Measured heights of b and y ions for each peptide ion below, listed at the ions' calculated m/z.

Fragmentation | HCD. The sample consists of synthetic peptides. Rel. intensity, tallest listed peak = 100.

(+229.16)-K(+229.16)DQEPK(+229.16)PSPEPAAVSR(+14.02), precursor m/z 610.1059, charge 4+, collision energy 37
189.135 <22> = y1,
276.167 <2> = y2,
294.218 <6> = b1^2,
307.685 <17> = y6^2,
351.731 <100> = b2^2,
375.235 <3> = y3,
415.760 <11> = b3^2,
420.732 <3> = y8^2,
446.272 <10> = y4,
471.960 <32> = b6^3,
480.282 <37> = b4^2,
504.311 <3> = b7^3,
512.775 <2> = y10^2,
517.309 <10> = y5,
528.808 <4> = b5^2,
533.322 <36> = b8^3,
565.673 <3> = b9^3,
587.428 <3> = b1,
608.687 <76> = b10^3,
614.362 <68> = y6,
641.038 <11> = b11^3,
664.717 <20> = b12^3,
688.396 <20> = b13^3,
691.404 <3> = y11^2,
702.455 <4> = b2,
707.437 <9> = b6^2,
721.419 <6> = b14^3,
739.930 <29> = y12^2,
743.405 <5> = y7,
750.430 <3> = b15^3,
799.479 <5> = b8^2,
804.451 <4> = y13^2,
840.457 <20> = y8,
868.481 <11> = y14^2,
912.527 <8> = b10^2,
925.994 <2> = y15^2,
927.489 <4> = y9,
959.556 <7> = b4,
1024.542 <23> = y10,
1032.091 <2> = b13^2

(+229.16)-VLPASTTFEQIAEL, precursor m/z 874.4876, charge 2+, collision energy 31
132.102 <4> = y1,
261.145 <7> = y2,
329.239 <16> = b1,
332.182 <4> = y3,
442.323 <64> = b2,
445.266 <4> = y4,
539.375 <1> = b3,
573.324 <3> = y5,
610.413 <32> = b4,
697.445 <26> = b5,
798.492 <46> = b6,
899.540 <100> = b7,
1046.608 <46> = b8,
1175.651 <55> = b9,
1303.710 <54> = b10,
1416.794 <10> = b11,
1487.831 <3> = b12

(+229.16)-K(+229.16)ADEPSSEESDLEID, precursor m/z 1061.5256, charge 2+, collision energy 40
134.045 <7> = y1,
247.129 <9> = y2,
587.329 <25> = b7^2,
587.428 <26> = b1,
651.851 <56> = b8^2,
658.465 <9> = b2,
716.372 <41> = b9^2,
759.888 <15> = b10^2,
773.492 <76> = b3,
817.401 <100> = b11^2,
873.944 <3> = b12^2,
902.535 <28> = b4,
1086.620 <6> = b6,
1173.652 <3> = b7,
1302.694 <4> = b8

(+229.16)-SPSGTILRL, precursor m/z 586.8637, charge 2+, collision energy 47
288.203 <21> = y2,
317.202 <69> = b1,
401.287 <14> = y3,
501.287 <9> = b3,
514.371 <7> = y4,
521.316 <7> = b8^2,
558.308 <38> = b4,
659.356 <100> = b5,
672.440 <6> = y6,
759.472 <12> = y7,
772.440 <26> = b6,
856.525 <28> = y8

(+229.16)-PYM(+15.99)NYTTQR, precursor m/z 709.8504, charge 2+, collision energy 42
175.119 <100> = y1,
303.178 <26> = y2,
327.223 <7> = b1,
404.225 <36> = y3,
490.286 <58> = b2,
505.273 <12> = y4,
637.322 <11> = b3,
668.336 <14> = y5,
751.365 <17> = b4,
782.379 <23> = y6,
914.428 <5> = b5

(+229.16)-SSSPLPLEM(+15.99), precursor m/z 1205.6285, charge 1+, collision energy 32
295.096 <4> = y2,
317.202 <7> = b1,
404.234 <10> = b2,
408.180 <1> = y3,
491.266 <39> = b3,
505.233 <24> = y4,
588.319 <5> = b4,
618.317 <1> = y5,
701.403 <100> = b5,
715.370 <4> = y6,
798.456 <5> = b6,
911.540 <19> = b7,
1040.583 <26> = b8

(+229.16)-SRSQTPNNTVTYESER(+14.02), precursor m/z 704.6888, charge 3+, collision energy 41
189.135 <86> = y1,
237.155 <9> = b2^2,
280.671 <5> = b3^2,
317.202 <4> = b1,
318.177 <8> = y2,
344.701 <8> = b4^2,
395.224 <20> = b5^2,
405.209 <42> = y3,
443.751 <4> = b6^2,
500.772 <42> = b7^2,
534.252 <28> = y4,
557.794 <81> = b8^2,
560.335 <14> = b3,
608.318 <58> = b9^2,
657.852 <24> = b10^2,
688.394 <6> = b4,
697.315 <41> = y5,
708.376 <24> = b11^2,
789.442 <15> = b5,
789.907 <4> = b12^2,
798.363 <100> = y6,
854.429 <10> = b13^2,
897.431 <47> = y7,
898.432 <13> = y15^2,
998.479 <22> = y8,
1000.537 <14> = b7,
1112.522 <11> = y9,
1114.580 <7> = b8,
1226.565 <9> = y10,
1323.618 <18> = y11

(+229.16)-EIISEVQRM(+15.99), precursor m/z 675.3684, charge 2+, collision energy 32
166.053 <10> = y1,
322.154 <2> = y2,
359.213 <60> = b1,
450.213 <2> = y3,
472.297 <43> = b2,
549.281 <15> = y4,
585.381 <43> = b3,
592.845 <75> = b8^2,
672.413 <26> = b4,
678.324 <3> = y5,
765.356 <13> = y6,
801.456 <100> = b5,
878.440 <19> = y7,
900.524 <67> = b6,
991.524 <20> = y8,
1028.583 <37> = b7

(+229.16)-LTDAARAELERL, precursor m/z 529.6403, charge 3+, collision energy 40
132.102 <5> = y1,
288.203 <18> = y2,
343.254 <22> = b1,
417.246 <17> = y3,
429.256 <13> = b6^2,
444.302 <8> = b2,
514.796 <62> = y9^2,
529.296 <30> = b8^2,
530.330 <47> = y4,
559.329 <100> = b3,
585.838 <14> = b9^2,
622.833 <11> = y11^2,
630.366 <37> = b4,
650.359 <29> = b10^2,
659.372 <42> = y5,
701.403 <12> = b5,
730.409 <24> = y6

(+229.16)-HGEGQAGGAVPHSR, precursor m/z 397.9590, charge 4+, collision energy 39
175.119 <30> = y1,
184.118 <26> = b1^2,
200.109 <9> = y3^2,
212.629 <6> = b2^2,
248.635 <25> = y4^2,
262.151 <19> = y2,
277.150 <20> = b3^2,
305.661 <11> = b4^2,
367.229 <19> = b1,
369.690 <54> = b5^2,
399.210 <34> = y3,
405.209 <18> = b6^2,
424.251 <15> = b2,
433.720 <19> = b7^2,
462.230 <11> = b8^2,
496.263 <100> = y4,
553.293 <19> = b3,
595.331 <7> = y5,
610.315 <17> = b4,
738.373 <8> = b5,
780.411 <4> = y8,
923.453 <3> = b8

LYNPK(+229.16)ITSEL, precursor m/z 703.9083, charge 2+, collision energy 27
261.145 <8> = y2,
277.155 <53> = b2,
348.177 <16> = y3,
391.198 <38> = b3,
423.258 <7> = b5^2,
449.224 <18> = y4,
479.800 <6> = b6^2,
508.813 <50> = y7^2,
530.324 <15> = b7^2,
562.308 <10> = y5,
565.835 <46> = y8^2,
573.840 <10> = b8^2,
638.361 <26> = b9^2,
647.366 <11> = y9^2,
845.508 <23> = b5,
919.566 <5> = y6,
958.592 <24> = b6,
1016.619 <100> = y7,
1059.640 <17> = b7,
1130.662 <41> = y8